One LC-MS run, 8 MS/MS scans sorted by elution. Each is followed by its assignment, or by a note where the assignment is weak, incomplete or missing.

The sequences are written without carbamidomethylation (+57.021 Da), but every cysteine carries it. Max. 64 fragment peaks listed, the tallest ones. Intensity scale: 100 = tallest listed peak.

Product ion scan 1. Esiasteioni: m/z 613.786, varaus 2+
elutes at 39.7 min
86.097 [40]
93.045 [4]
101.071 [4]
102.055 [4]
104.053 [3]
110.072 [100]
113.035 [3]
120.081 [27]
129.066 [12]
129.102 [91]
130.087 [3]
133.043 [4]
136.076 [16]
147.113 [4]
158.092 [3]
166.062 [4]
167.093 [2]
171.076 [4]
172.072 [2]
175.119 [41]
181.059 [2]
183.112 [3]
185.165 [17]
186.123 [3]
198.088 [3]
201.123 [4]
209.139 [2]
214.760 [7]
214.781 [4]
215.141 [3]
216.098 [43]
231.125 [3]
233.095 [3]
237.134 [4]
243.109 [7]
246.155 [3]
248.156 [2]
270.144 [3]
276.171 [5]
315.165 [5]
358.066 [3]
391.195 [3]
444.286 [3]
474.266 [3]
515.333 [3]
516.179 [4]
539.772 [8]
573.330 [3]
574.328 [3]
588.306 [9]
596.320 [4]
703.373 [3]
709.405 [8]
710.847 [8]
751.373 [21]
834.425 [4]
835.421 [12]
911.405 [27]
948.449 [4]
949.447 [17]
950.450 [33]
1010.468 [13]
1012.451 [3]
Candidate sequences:
- TNVCYNALDR selected as M+1 99%
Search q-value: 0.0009 | Protein match: Acetyl-coenzyme A synthetase (DPMN_081476, A0A9D3Y8W3) | Residues: 84-93 | Precursor neutral mass: 1225.557 Da (M+1 peak)
Annotation: 86.097 (Imm-L/I), 133.043 (Imm-C(cam)), 136.076 (Imm-Y), 158.092 (y1-NH3), 175.119 (y1), 198.088 (b2-H2O), 216.098 (b2), 315.165 (b3), 474.266 (y4), 588.306 (y5), 751.373 (y6), 911.405 (y7), 1010.468 (y8)

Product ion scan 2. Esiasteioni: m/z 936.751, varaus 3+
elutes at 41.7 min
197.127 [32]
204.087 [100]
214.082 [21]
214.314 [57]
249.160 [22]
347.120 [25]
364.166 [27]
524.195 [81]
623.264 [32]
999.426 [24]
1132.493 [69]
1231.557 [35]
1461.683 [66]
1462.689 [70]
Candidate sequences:
- SSGDPVTQCEFHPKEENQIVCCGK selected as M+2 90%
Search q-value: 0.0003 | Protein match: Echinoderm microtubule-associated protein-like 2 (DPMN_101980, A0A9D4LKE9) | Residues: 377-400 | Precursor neutral mass: 2807.231 Da (M+2 peak)
Annotation: 197.127 (int(PV)), 214.082 (b3-H2O), 347.120 (b4), 364.166 (y3), 524.195 (y4), 623.264 (y5), 1132.493 (y18 2+), 1461.683 (y12), 1462.689 (y12 isotope)

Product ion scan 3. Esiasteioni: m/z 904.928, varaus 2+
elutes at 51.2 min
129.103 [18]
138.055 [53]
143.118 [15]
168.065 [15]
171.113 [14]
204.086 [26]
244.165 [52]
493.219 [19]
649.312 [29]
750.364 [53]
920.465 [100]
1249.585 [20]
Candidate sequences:
- GISSGSADDVGITGVGTCR 90%
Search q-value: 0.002 | Protein match: Uncharacterized protein (DPMN_031328, A0A9D4M2D1) | Residues: 133-151 | Precursor neutral mass: 1807.841 Da | Termini: one end was not made by the enzyme
Annotation: 143.118 (a2), 171.113 (b2), 493.219 (y4), 649.312 (y6), 750.364 (y7), 920.465 (y9), 1249.585 (y12)

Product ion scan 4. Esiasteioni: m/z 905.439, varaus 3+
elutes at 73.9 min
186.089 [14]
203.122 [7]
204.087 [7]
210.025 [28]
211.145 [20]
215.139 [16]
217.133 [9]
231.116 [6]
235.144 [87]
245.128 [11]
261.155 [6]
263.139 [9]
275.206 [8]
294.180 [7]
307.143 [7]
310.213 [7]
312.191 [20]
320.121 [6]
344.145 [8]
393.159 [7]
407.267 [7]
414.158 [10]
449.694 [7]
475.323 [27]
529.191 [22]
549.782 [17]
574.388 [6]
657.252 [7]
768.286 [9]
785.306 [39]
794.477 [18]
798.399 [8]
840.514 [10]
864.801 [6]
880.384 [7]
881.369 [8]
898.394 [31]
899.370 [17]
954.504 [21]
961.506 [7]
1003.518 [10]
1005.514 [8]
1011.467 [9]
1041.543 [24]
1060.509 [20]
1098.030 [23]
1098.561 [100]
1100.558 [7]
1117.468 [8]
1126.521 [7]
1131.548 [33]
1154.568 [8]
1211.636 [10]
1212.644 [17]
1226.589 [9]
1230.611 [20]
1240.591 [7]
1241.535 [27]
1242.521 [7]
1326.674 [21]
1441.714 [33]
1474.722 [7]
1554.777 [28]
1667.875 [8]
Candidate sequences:
- YVPSNDDQQLLDN[Deamidated]IGSCGYVSLKK 98%
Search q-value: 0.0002 | Protein match: ABC transmembrane type-1 domain-containing protein (DPMN_022706, A0A9D4NKT4) | Residues: 382-405 | Precursor neutral mass: 2713.295 Da
Annotation: 235.144 (a2), 245.128 (b2-H2O), 263.139 (b2), 275.206 (y2), 344.145 (int(LDN[Deamidated])), 414.158 (int(PSND)), 475.323 (y4), 529.191 (int(PSNDD)), 549.782 (y10 2+), 574.388 (y5), 794.477 (y7), 954.504 (y8), 1041.543 (y9), 1098.561 (y10), 1211.636 (y11), 1226.589 (y22 2+), 1326.674 (y12), 1441.714 (y13), 1554.777 (y14), 1667.875 (y15)

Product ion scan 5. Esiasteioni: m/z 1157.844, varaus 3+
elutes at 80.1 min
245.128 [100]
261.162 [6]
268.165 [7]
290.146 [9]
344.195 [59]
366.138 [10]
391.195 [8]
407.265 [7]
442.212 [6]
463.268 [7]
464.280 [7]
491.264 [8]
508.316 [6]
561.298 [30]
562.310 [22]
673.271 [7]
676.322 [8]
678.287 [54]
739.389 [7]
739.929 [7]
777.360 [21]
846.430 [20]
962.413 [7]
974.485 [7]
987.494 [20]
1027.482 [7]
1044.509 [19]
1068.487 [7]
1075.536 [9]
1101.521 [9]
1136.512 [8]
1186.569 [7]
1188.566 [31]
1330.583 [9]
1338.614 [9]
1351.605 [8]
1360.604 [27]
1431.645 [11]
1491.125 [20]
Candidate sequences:
- TLTPN[Deamidated]MVCAGYLEGGIDSCAGDSGGPLVCEVDR 70%
- TLTPNMVCAGYLEGGIDSCAGDSGGPLVCEVDR selected as M+1 20%
The extra dalton could be deamidation or an isotope peak.
Protein match: Peptidase S1 domain-containing protein (DPMN_026703, A0A9D4RDS5) | Residues: 157-189 | Precursor neutral mass: 3470.510 Da
Annotation under the best match: 268.165 (int(GPL)), 290.146 (y2), 678.287 (y5), 777.360 (y6), 987.494 (y8), 1027.482 (y9-NH3), 1044.509 (y9), 1101.521 (y10), 1188.566 (y11), 1360.604 (y13), 1431.645 (y14)

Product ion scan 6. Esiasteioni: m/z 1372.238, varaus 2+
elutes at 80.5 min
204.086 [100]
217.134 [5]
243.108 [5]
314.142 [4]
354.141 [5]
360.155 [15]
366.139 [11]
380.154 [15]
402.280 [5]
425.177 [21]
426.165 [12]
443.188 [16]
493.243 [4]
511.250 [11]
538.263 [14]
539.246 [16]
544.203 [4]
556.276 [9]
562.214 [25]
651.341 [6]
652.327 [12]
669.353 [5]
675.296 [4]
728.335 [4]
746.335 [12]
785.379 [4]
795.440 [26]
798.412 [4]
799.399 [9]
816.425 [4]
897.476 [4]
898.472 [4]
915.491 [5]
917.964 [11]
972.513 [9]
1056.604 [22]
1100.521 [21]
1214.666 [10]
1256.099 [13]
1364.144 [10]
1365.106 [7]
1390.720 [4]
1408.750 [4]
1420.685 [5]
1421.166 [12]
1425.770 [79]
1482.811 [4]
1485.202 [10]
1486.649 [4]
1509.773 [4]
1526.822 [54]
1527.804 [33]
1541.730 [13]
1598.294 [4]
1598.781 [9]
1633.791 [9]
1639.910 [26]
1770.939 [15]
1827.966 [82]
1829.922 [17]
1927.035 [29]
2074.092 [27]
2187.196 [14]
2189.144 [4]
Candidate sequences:
- EAGNAILFVGMITPNGTPESELVVKR selected as M+1 90%
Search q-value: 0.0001 | Protein match: Filamin-A (DPMN_032751, A0A9D4RKE0) | Residues: 786-811 | Precursor neutral mass: 2742.461 Da (M+1 peak)
Annotation: 243.108 (int(AGN)), 354.141 (b4-H2O), 402.280 (y3), 425.177 (b5-H2O), 426.165 (b5-NH3), 443.188 (b5), 538.263 (b6-H2O), 539.246 (b6-NH3), 556.276 (b6), 651.341 (b7-H2O), 652.327 (b7-NH3), 669.353 (b7), 798.412 (b8-H2O), 799.399 (b8-NH3), 816.425 (b8), 897.476 (b9-H2O), 898.472 (b9-NH3), 915.491 (b9), 972.513 (b10), 1056.604 (y9), 1214.666 (y11), 1408.750 (y13-NH3), 1425.770 (y13), 1509.773 (y14-NH3), 1526.822 (y14), 1639.910 (y15), 1770.939 (y16), 1827.966 (y17), 1927.035 (y18), 2074.092 (y19), 2187.196 (y20)

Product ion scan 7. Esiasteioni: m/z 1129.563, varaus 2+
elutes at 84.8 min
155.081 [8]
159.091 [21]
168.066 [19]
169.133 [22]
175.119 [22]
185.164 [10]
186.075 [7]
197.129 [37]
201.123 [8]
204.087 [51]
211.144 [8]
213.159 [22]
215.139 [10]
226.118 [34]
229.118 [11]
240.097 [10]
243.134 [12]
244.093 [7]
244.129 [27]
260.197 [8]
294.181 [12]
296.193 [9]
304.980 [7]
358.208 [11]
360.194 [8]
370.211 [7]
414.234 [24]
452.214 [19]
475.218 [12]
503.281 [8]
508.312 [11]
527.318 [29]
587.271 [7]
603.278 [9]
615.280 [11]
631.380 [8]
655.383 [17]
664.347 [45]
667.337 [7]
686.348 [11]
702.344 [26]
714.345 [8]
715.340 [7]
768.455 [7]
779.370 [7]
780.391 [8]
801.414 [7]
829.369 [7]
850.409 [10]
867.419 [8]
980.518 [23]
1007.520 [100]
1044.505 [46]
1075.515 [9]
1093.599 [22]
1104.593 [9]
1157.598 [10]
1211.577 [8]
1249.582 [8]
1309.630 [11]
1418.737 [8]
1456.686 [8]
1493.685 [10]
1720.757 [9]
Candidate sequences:
- VPVYDQVFWDPPEQYVFK selected as M+2 60%
Precursor neutral mass: 2257.111 Da (M+2 peak)
Annotation: 159.091 (Imm-W), 169.133 (a2), 197.129 (b2), 294.181 (y2), 296.193 (b3), 360.194 (int(PVY)), 452.214 (int(PPEQ)), 475.218 (int(PVYD)), 603.278 (int(PVYDQ)), 615.280 (int(PPEQY)), 702.344 (b6), 714.345 (int(PPEQYV)), 801.414 (b7), 1007.520 (y8), 1249.582 (b10)

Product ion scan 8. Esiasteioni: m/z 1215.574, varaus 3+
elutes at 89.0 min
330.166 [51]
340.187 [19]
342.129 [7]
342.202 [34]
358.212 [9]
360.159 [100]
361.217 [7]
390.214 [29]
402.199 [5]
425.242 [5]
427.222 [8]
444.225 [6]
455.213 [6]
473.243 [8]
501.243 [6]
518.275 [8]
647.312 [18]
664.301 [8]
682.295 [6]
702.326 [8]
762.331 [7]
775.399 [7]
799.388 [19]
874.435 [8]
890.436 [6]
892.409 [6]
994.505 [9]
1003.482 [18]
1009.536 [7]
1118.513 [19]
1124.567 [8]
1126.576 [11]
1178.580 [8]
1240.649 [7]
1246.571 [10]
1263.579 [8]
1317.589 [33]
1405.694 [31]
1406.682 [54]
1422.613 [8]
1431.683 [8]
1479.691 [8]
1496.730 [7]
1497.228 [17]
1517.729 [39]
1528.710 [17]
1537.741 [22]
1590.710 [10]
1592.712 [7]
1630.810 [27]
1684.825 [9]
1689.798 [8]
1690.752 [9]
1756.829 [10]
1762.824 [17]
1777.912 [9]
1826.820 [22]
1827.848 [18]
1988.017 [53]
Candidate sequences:
- DMLLDPELSSAVDIFGIHYSSTQSN[Deamidated]M[Oxidation]GSLQWGK selected as M+1 25%
- DMLLDPELSSAVDIFGIHYSSTQSNM[Oxidation]GSLQWGK selected as M+2 25%
- DMLLDPELSSAVDIFGIHYSSTQ[Deamidated]SNM[Oxidation]GSLQWGK selected as M+1 10%
The extra dalton could be deamidation or an isotope peak.
Precursor neutral mass: 3643.700 Da (M+1 peak)
Annotation under the best match: 330.166 (int(ELS)), 340.187 (int(PEL)), 342.129 (int(DPE)), 342.202 (int(LLD)), 360.159 (b3), 390.214 (y3), 427.222 (int(PELS)), 455.213 (int(LDPE)), 473.243 (b4), 501.243 (y4-NH3), 518.275 (y4), 775.399 (y7), 1263.579 (y23-NH3 2+), 1406.682 (y26-H2O 2+), 1422.613 (y13-H2O), 1496.730 (y28-CH4SO 2+), 1497.228 (y28-CH4SO 2+ isotope), 1528.710 (y28 2+), 1690.752 (y15)

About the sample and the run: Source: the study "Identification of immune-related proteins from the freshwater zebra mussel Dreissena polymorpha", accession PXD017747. Source organism: Dreissena polymorpha. Peptides were produced with trypsin as the protease. Instrument = Q Exactive HF.